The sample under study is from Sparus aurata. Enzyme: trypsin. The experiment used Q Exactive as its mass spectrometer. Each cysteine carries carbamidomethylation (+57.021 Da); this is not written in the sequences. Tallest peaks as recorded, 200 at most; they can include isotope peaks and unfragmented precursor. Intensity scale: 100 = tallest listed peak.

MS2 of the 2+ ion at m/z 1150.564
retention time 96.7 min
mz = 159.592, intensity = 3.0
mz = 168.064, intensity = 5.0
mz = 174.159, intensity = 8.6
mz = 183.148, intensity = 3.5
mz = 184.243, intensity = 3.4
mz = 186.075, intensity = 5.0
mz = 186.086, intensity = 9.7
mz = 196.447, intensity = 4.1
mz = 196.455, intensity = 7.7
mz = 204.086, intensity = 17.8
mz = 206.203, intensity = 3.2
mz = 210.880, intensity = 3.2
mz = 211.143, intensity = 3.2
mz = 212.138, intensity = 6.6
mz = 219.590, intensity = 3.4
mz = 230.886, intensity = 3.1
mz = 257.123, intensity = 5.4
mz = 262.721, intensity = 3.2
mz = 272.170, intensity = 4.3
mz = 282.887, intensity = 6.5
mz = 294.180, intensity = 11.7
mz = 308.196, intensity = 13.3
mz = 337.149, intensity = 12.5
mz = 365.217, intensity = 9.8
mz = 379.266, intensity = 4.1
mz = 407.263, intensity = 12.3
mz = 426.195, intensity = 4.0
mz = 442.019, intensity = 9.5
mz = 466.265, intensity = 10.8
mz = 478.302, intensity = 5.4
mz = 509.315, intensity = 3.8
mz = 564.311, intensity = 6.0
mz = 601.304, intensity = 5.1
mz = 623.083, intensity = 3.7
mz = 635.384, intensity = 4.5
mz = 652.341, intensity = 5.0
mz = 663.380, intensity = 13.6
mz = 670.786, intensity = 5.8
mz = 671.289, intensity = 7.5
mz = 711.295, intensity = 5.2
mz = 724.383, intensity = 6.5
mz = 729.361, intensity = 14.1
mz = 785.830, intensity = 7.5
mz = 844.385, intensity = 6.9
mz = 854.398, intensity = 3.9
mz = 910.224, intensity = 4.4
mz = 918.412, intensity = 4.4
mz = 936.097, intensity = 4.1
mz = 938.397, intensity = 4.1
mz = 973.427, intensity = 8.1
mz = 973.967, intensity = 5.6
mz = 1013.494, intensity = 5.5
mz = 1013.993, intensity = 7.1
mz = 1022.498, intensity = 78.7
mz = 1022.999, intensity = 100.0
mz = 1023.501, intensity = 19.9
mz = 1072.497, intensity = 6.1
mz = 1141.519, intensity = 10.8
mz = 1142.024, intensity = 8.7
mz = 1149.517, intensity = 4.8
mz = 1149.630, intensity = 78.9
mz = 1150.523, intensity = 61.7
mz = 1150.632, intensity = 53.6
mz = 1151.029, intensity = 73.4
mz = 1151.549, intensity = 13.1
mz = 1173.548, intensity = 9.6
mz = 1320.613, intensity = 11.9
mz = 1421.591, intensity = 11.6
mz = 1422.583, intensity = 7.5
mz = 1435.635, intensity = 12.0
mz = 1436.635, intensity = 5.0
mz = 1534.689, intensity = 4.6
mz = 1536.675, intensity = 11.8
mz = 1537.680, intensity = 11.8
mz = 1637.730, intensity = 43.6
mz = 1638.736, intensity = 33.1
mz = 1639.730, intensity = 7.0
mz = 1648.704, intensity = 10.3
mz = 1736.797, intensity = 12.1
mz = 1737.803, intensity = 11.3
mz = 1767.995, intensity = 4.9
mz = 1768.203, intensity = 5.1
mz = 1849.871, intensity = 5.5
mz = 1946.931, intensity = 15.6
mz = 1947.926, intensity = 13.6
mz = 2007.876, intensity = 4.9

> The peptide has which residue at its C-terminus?
Arginine, i.e. R.

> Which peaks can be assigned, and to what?
y2 272.170 | y6 601.304 | y7 729.361 | y8 844.385 | y9 973.427 | y10 1072.497 | y11 1173.548 | y12 1320.613 | y13 1435.635 | y14 1536.675 | y15 1637.730 | y16 1736.797 | y17 1849.871 | y18 1946.931 | y18++ 973.967 | y19++ 1022.498 | b2 186.086 | b3 257.123 | b6 564.311 | b7 663.380 | y19-H2O++ 1013.494 | b4-NH3 337.149 | a7 635.384 | int PL-CO 183.148 | int PL 211.143 | int PPL 308.196 | int PPLV 407.263 | y19-H2O++ M+1 1013.993 | y19++ M+1 1022.999 | y19++ M+2 1023.501 | y13 M+1 1436.635 | y14 M+1 1537.680 | y15 M+1 1638.736 | y15 M+2 1639.730 | y16 M+1 1737.803 | y18 M+1 1947.926

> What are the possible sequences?
GQAPPLVTTDFTVEDQGNASPR
Estimated confidence: near certain
Runners-up: none